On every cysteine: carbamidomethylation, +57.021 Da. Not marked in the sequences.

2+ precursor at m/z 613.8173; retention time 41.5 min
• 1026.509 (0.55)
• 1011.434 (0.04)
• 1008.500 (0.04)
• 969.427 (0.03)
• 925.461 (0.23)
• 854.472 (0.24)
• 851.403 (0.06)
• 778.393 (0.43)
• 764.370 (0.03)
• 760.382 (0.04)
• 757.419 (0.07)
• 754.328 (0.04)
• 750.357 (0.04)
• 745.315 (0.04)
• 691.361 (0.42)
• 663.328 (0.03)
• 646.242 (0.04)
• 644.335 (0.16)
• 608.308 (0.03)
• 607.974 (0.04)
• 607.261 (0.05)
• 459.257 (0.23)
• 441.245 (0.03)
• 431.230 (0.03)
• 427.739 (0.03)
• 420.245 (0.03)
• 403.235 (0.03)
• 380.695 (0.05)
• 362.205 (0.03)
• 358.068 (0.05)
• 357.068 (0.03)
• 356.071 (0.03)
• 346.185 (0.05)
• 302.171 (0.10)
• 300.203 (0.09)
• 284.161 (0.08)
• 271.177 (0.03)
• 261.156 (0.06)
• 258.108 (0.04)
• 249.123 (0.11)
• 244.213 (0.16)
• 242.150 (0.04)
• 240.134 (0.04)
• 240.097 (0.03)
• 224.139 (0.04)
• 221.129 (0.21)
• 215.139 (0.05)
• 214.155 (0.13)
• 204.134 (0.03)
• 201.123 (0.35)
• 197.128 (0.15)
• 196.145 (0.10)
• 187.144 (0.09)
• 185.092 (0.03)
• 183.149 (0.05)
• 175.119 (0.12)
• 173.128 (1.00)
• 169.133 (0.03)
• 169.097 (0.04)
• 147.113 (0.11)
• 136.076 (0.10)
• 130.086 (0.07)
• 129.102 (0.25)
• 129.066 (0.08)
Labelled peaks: [(147.113, "y1 +K"), (420.245, "y4 +SSV"), (691.361, "y7 +PSS"), (346.185, "y7++"), (778.393, "y8 +S"), (925.461, "y9 +F"), (1026.509, "y10 +T"), (201.123, "b2 +TV"), (302.171, "b3 +T"), (129.102, "y1-H2O"), (130.086, "y1-NH3"), (760.382, "y8-H2O"), (380.695, "y8-H2O++"), (1008.500, "y10-H2O"), (284.161, "b3-H2O"), (431.230, "b4-H2O"), (173.128, "a2"), (185.092, "SP internal"), (221.129, "TF-CO internal"), (249.123, "TF internal")]
Sequences that fit: {"TVTFSPSSSSVK": "99%"}
Precursor error: +0.8 ppm; Intensity explained: 59%; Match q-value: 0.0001; Neutral mass: 1225.620 Da

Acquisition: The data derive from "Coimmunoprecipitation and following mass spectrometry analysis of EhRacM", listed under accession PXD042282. organism=Entamoeba histolytica HM-1:IMSS. Recorded for this sample: strain: HM-1:IMSS; material: trophozoites; genotype: HA-EhRacM overexpression; treatment: DSP crosslinking; medium: BIS medium; extract: anti-HA co-immunoprecipitation eluate. Proteins were subjected to digestion with trypsin. The mass spectrometer used for acquisition was Orbitrap Fusion Lumos.